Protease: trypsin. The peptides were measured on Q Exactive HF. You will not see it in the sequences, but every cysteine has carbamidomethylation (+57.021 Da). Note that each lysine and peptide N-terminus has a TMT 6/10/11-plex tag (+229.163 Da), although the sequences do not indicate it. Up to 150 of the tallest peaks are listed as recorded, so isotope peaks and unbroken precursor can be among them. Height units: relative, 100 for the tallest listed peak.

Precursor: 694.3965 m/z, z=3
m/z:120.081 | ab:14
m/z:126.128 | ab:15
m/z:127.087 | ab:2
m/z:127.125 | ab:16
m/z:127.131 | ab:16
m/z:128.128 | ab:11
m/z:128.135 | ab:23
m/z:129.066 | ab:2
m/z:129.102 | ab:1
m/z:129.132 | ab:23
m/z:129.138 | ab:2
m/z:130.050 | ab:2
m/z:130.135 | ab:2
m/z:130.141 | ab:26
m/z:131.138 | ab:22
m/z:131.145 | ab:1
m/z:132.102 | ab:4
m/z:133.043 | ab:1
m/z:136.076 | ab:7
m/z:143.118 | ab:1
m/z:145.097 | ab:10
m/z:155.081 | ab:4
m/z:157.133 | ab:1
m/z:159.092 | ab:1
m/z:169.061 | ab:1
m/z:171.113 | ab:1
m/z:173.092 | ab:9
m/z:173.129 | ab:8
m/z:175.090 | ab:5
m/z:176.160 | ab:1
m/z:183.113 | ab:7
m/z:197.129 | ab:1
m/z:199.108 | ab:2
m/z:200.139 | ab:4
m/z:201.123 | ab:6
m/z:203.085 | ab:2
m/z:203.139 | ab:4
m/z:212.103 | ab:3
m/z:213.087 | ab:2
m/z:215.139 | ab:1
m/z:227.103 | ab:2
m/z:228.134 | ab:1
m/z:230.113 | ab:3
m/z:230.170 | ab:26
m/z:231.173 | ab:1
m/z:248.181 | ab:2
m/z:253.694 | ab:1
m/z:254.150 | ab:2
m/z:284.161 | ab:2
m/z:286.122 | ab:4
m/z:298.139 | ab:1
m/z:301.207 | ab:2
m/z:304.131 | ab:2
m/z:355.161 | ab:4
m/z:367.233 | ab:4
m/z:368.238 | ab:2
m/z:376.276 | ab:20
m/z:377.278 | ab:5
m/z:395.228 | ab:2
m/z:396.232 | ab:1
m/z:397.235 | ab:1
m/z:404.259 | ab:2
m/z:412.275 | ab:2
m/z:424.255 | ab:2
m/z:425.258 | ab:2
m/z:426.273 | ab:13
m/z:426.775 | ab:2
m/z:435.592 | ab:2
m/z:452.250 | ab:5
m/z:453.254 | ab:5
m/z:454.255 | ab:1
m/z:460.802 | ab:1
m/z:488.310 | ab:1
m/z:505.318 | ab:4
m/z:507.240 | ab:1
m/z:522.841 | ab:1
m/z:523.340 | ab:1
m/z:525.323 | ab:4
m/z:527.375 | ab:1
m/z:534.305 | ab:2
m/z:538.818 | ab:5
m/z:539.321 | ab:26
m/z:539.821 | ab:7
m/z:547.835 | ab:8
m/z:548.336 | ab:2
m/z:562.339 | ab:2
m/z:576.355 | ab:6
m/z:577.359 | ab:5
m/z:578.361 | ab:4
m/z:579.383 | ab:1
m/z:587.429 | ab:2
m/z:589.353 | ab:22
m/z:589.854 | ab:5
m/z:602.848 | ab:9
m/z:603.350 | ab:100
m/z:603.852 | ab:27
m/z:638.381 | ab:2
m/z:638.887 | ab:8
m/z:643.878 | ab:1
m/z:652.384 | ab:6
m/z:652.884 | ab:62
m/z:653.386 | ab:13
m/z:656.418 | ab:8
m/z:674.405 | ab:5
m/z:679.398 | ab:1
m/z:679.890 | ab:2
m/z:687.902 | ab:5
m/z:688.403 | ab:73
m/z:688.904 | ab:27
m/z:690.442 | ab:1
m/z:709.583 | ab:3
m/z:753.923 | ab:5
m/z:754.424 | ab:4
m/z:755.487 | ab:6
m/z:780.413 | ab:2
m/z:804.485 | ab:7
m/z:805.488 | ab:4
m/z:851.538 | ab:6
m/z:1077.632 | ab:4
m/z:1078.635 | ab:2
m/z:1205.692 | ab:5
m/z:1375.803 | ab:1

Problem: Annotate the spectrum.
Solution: 132.102 [y1]; 203.139 [y2]; 587.429 [b1]; 851.538 [b3]; 426.273 [b3(2+)]; 1077.632 [b5]; 539.321 [b5(2+)]; 1205.692 [b6]; 603.350 [b6(2+)]; 652.884 [b7(2+)]; 1375.803 [b8]; 688.403 [b8(2+)]; 753.923 [b9(2+)]; 367.233 [b2-NH3(2+)]; 643.878 [b7-H2O(2+)]; 679.398 [b8-H2O(2+)]; 679.890 [b8-NH3(2+)]; 143.118 [VA-CO internal]; 145.097 [AT-CO internal]; 155.081 [AT-H2O internal]; 171.113 [VA internal]; 173.092 [AT internal]; 173.129 [TV-CO internal]; 175.090 [AM-CO internal]; 183.113 [TV-H2O internal]; 199.108 [TP internal]; 200.139 [QV-CO internal]; 201.123 [TV internal]; 203.085 [AM internal]; 227.103 [PE internal]; 228.134 [QV internal]; 286.122 [MAT-H2O internal]; 304.131 [MAT internal]; 355.161 [PEQ internal]; 136.076 [imm Y]; 230.170 [cleaved tag]; 126.128 [reporter ion]; 127.125 [reporter ion]; 127.131 [reporter ion]; 128.128 [reporter ion]; 128.135 [reporter ion]; 129.132 [reporter ion]; 129.138 [reporter ion]; 130.135 [reporter ion]; 130.141 [reporter ion]; 131.138 [reporter ion]; 131.145 [reporter ion]; 231.173 [cleaved tag+i]; 426.775 [b3(2+)+i]; 539.821 [b5(2+)+i]; 603.852 [b6(2+)+i]; 653.386 [b7(2+)+i]; 688.904 [b8(2+)+i]; 754.424 [b9(2+)+i]; 1078.635 [b5+i]

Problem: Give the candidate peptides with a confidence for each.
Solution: KYTPEQVAMATVTAL (firm, 99%)

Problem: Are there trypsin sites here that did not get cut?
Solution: Yes, 1: after K1.